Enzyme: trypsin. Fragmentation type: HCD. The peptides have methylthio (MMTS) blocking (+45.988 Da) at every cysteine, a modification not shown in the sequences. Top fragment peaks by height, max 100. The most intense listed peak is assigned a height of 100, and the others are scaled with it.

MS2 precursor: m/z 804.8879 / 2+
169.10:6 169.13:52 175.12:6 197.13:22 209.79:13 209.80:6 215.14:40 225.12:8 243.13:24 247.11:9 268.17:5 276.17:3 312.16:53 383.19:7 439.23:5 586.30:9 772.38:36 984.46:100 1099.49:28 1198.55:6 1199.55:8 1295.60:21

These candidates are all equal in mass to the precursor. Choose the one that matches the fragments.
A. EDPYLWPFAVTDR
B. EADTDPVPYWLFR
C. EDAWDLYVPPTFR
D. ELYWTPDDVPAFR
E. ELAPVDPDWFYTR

E, i.e. ELAPVDPDWFYTR. Totals of matched b and y ions: 1 for A, 1 for B, 1 for C, 2 for D and 10 for E.

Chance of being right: 99%
Explained peaks: 175.12 is y1, 276.17 is y2, 439.23 is y3, 586.30 is y4, 772.38 is y5, 984.46 is y7, 1099.49 is y8, 1198.55 is y9, 1295.60 is y10, 243.13 is b2, 225.12 is b2-H2O, 215.14 is a2, 169.10 is internal-AP, 169.13 is internal-PV-CO, 197.13 is internal-PV, 268.17 is internal-APV, 312.16 is internal-PVD, 383.19 is internal-APVD, 1199.55 is y9 iso1